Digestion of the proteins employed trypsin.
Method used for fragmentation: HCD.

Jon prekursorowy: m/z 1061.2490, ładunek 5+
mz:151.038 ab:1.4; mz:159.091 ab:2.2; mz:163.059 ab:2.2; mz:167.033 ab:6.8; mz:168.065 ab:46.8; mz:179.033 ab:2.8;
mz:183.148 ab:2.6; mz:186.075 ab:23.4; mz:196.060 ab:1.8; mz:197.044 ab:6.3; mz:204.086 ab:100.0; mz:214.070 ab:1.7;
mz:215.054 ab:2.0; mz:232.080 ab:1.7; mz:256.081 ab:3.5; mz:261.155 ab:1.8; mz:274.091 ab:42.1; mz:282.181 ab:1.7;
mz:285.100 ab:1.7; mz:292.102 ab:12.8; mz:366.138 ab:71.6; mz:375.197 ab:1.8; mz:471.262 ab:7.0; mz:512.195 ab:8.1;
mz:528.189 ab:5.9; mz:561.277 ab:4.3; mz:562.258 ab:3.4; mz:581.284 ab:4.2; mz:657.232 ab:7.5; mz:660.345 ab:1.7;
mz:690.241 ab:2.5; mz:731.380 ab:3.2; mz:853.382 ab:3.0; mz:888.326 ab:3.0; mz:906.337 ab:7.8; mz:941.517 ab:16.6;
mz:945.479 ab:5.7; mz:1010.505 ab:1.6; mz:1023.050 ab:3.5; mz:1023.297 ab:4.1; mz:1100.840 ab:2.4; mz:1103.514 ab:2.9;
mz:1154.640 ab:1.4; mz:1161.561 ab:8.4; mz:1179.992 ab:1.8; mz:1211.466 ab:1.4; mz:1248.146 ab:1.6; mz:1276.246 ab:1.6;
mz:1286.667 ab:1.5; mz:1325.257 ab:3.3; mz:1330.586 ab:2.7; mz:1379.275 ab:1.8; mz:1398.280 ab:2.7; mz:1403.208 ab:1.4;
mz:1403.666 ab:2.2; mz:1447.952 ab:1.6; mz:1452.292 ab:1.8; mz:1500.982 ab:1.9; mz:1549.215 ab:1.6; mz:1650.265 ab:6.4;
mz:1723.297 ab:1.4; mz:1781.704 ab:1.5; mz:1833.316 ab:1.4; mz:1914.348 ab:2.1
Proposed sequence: M[Oxidation]HYDQSQPPYYNVTAMNVPIAVWNGGK plus an N-glycan near 2206 Da; its composition is open (confidence 0.90)
Observed mass: 5301.209 Da
Peak identities:
159.091,immonium W
168.065,ox HexNAc-2H2O
186.075,ox HexNAc-H2O
204.086,ox HexNAc
261.155,y3
274.091,ox NeuAc-H2O
282.181,PIA internal
285.100,b2
292.102,ox NeuAc
366.138,ox HexHexNAc
375.197,y4
471.262,y9++
512.195,ox HexHexNAcFuc
528.189,ox Hex2HexNAc
561.277,y5
657.232,ox HexHexNAcNeuAc
660.345,y6
731.380,y7
888.326,b7-H2O
906.337,b7
941.517,y9
1650.265,Y1++
1723.297,Y1+Fuc++